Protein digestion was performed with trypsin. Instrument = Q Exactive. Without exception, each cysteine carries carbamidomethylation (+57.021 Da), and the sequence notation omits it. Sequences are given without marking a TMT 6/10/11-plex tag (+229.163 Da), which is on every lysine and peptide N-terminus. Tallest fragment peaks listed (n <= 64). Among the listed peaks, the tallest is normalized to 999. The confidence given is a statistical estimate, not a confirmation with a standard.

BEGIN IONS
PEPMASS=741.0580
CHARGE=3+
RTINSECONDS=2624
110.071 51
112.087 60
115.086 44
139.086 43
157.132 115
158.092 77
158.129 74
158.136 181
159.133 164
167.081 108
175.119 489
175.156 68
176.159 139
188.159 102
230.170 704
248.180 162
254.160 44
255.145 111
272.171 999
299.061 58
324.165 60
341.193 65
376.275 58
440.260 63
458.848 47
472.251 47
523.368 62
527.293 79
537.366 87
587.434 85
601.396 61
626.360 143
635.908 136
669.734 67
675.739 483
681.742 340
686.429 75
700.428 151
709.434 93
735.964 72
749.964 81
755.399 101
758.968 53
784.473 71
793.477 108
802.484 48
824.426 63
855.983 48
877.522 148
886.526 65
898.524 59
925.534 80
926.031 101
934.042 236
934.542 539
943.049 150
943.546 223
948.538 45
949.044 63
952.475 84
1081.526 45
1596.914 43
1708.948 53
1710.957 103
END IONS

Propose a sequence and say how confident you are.
  KKEQS(+79.97)EVSVS(+79.97)PR (confidence 99%)

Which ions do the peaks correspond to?
Imm-R-NH3 112.087
y1-NH3 158.092
y1 175.119
tag ion 230.170
y2-H2O 254.160
y2-NH3 255.145
y2 272.171
y3-H3PO4 341.193
y4-H3PO4 440.260
y5-H3PO4 527.293
b3++ 537.366
b4++ 601.396
y6-H3PO4 626.360
b5-H3PO4++ 635.908
b6-H3PO4++ 700.428
b7-H3PO4++ 749.964
y7-H3PO4 755.399
b8-H3PO4++ 793.477